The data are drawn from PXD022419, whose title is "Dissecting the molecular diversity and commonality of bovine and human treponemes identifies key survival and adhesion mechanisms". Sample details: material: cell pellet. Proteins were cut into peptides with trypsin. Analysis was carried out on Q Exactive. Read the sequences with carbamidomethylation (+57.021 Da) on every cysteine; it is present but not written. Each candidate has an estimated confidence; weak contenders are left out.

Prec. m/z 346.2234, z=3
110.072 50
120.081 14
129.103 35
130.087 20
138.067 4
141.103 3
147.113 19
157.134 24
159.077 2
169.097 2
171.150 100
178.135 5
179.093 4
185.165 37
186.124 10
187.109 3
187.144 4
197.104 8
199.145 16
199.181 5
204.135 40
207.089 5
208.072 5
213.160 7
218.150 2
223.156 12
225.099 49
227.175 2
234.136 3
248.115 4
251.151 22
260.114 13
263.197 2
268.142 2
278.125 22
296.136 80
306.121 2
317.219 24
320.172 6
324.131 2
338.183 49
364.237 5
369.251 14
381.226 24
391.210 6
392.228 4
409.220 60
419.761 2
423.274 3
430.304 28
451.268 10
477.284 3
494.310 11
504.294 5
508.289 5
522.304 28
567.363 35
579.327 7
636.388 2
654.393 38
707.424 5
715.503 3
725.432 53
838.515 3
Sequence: VVIASHLLGK
Confidence: very high
Formula: C48H85N13O12
Theoretical neutral mass: 1035.6441 Da
Error: +4.1 ppm
Explained intensity: 81%
Bond coverage: 8 of 9
Neutral mass: 1035.648 Da
Order not shown by the fragments: none
Interpreted peaks:
- y1 +K, 147.113
- y2 +G, 204.135
- y3 +L, 317.219
- y4 +L, 430.304
- y5 +H, 567.363
- y6 +S, 654.393
- y7 +A, 725.432
- y8 +I, 838.515
- y8++, 419.761
- b2 +VV, 199.145
- y1-H2O, 129.103
- y1-NH3, 130.087
- y2-H2O, 186.124
- y2-NH3, 187.109
- y6-H2O, 636.388
- y7-H2O, 707.424
- a2, 171.150
- internal AS, 159.077
- internal VI-CO, 185.165
- internal SH-CO, 197.104
- internal LL-CO, 199.181
- internal SH-H2O, 207.089
- internal VI, 213.160
- internal HL-CO, 223.156
- internal SH, 225.099
- internal LL, 227.175
- internal HL, 251.151
- internal ASH-H2O, 278.125
- internal ASH, 296.136
- internal SHL-H2O, 320.172
- internal SHL, 338.183
- internal HLL, 364.237
- internal IASH, 409.220
- internal SHLL, 451.268
- imm. H, 110.072